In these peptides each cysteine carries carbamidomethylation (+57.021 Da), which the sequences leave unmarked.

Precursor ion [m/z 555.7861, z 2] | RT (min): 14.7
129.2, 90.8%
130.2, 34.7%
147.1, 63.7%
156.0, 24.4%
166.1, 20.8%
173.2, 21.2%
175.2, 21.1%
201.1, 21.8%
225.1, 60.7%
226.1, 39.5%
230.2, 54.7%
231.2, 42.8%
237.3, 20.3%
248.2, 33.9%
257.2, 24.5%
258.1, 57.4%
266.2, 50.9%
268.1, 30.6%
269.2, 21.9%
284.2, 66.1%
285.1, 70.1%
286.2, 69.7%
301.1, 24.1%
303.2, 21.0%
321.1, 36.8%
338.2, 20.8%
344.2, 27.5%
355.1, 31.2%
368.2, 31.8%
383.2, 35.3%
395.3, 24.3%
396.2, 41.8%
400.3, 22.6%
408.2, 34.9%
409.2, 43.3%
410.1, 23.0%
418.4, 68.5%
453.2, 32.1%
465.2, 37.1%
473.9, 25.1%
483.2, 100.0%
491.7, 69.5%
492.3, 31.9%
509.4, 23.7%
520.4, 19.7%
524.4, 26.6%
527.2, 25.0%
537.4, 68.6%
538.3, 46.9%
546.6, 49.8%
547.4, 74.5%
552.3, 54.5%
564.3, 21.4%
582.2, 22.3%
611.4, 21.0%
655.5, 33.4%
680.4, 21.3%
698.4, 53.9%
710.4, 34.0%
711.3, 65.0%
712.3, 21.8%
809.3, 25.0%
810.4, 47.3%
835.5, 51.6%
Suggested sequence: QFHSVEVHK, probability 0.99
Taxon: Homo sapiens | Precursor neutral mass: 1109.558 Da
Annotation:
* 147.1 = y1
* 284.2 = y2
* 383.2 = y3
* 611.4 = y5
* 698.4 = y6
* 835.5 = y7
* 418.4 = y7++
* 129.2 = y1-H2O
* 266.2 = y2-H2O
* 680.4 = y6-H2O
* 258.1 = b2-H2O
* 395.3 = b3-H2O
* 396.2 = b3-NH3
* 582.2 = b5-NH3
* 809.3 = b7-H2O
* 248.2 = a2
* 546.6 = parent-H2O++

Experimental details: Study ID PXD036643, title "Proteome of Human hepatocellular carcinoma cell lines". Derived from Homo sapiens. Conditions of this sample: run type: fraction series; strain: HCCLM3; material: cultured cells; health: hepatocellular carcinoma; medium: DMEM with 10% fetal bovine serum; extract: whole-cell lysate tryptic peptides, high-pH reversed-phase fractionated; fraction: 3. Proteins were digested with trypsin. Instrument used: Q Exactive HF. Fragmentation used: HCD. MS2 resolution: low (0.5 m/z tolerance).